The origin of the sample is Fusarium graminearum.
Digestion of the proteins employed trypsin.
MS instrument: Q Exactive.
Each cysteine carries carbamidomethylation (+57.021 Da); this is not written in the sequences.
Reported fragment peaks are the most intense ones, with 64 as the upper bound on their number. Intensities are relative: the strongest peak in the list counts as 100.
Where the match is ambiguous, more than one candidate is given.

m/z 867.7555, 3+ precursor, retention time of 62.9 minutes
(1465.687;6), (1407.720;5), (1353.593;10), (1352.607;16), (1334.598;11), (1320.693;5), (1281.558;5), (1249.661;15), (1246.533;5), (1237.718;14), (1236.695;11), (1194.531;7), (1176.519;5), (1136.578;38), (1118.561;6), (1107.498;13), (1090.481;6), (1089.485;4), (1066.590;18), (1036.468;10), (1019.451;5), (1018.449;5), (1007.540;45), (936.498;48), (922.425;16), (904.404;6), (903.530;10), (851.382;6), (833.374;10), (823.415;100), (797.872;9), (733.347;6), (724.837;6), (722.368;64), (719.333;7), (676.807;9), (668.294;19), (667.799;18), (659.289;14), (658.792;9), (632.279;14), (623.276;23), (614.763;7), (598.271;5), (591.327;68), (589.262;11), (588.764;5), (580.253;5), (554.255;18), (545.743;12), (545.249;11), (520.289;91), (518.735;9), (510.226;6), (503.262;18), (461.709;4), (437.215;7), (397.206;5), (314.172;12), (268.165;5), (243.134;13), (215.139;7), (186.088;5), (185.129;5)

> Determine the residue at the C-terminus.
That is arginine (R).

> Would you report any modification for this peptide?
No, nothing to report.

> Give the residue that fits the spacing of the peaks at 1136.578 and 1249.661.
Gap: 113.083 | Match: leucine or isoleucine (L/I) | Residue mass: 113.084

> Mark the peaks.
| m/z | ion |
|---|---|
| 520.289 | y4 |
| 591.327 | y5 |
| 722.368 | y6 |
| 823.415 | y7 |
| 936.498 | y8 |
| 1007.540 | y9 |
| 1136.578 | y10 |
| 1249.661 | y11 |
| 1320.693 | y12 |
| 1407.720 | y13 |
| 243.134 | b2 |
| 437.215 | b4 |
| 851.382 | b7 |
| 922.425 | b8 |
| 461.709 | b8 2+ |
| 1036.468 | b9 |
| 518.735 | b9 2+ |
| 1107.498 | b10 |
| 554.255 | b10 2+ |
| 1194.531 | b11 |
| 1281.558 | b12 |
| 1352.607 | b13 |
| 676.807 | b13 2+ |
| 1465.687 | b14 |
| 733.347 | b14 2+ |
| 797.872 | b15 2+ |
| 503.262 | y4-NH3 |
| 1118.561 | y10-H2O |
| 719.333 | b6-H2O |
| 904.404 | b8-H2O |
| 1018.449 | b9-H2O |
| 510.226 | b9-NH3 2+ |
| 1089.485 | b10-H2O |
| 1090.481 | b10-NH3 |
| 545.249 | b10-H2O 2+ |
| 545.743 | b10-NH3 2+ |
| 1176.519 | b11-H2O |
| 588.764 | b11-H2O 2+ |
| 589.262 | b11-NH3 2+ |
| 632.279 | b12-H2O 2+ |
| 1334.598 | b13-H2O |
| 667.799 | b13-H2O 2+ |
| 668.294 | b13-NH3 2+ |
| 724.837 | b14-NH3 2+ |
| 215.139 | a2 |
| 185.129 | int(AL) |
| 186.088 | int(NA) |
| 314.172 | int(ALE) |
| 1019.451 | b9-H2O isotope |

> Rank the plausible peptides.
ELGHWNNANASSALEALTMAPFTR (very high, 99%)

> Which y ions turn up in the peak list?
y4, y5, y6, y7, y8, y9, y10, y11, y12 and y13.